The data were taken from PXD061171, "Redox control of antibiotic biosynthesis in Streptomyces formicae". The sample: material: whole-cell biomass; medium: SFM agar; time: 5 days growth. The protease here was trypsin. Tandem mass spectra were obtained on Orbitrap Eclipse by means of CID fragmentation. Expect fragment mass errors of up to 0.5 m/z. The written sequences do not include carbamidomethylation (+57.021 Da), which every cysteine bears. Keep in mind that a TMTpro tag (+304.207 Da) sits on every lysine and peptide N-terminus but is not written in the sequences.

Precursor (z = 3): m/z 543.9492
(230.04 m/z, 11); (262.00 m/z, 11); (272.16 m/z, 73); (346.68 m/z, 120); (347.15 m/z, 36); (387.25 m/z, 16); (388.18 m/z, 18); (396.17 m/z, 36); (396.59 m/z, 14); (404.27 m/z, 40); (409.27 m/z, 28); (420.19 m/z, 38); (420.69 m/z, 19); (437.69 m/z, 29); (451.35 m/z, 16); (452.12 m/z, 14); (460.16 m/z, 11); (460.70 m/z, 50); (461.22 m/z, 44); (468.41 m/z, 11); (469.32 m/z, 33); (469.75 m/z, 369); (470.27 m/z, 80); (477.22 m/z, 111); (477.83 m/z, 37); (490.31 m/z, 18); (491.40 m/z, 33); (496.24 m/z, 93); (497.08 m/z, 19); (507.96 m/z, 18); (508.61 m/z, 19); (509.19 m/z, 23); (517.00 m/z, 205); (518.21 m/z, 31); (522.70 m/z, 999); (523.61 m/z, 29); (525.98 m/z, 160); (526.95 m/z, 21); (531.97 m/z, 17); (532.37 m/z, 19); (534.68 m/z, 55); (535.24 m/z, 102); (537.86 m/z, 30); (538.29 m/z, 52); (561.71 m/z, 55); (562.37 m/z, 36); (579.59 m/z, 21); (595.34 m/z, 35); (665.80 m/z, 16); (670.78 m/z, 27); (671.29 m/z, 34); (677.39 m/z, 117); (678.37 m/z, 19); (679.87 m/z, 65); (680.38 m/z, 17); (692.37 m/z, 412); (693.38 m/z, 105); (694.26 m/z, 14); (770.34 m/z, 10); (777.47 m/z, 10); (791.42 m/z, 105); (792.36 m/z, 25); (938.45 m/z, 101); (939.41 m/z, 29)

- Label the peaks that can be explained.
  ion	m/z
y2 +PR	272.16
y3 +H	409.27
y4 +S	496.24
y5 +V	595.34
y6 +P	692.37
y6++	346.68
y7++ +M[Oxidation]	420.19
y8++ +N	477.22
y9++ +D	535.24
b1 +V	404.27
b2 +S	491.40
b3 +A	562.37
b4 +D	677.39
b5 +N	791.42
b6 +M[Oxidation]	938.45
b6++	469.75
b10++	679.87
y9-H2O++	525.98
b6-H2O++	460.70
y4 isotope	497.08
b4 isotope	678.37
y6 isotope	693.38
b5 isotope	792.36
b6 isotope	939.41

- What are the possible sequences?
  VSADNM[Oxidation]PVSHPR
Conf.: 99%
Other possibilities: none

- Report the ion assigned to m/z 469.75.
  m/z 469.75: b6++, the first 6 residues (VSADNM), charge 2+.

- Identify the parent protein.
  Tricorn protease homolog (KY5_2665c, A0A291Q885), residues 41 to 52.

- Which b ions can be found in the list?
  b1, b2, b3, b4, b5, b6 and b10.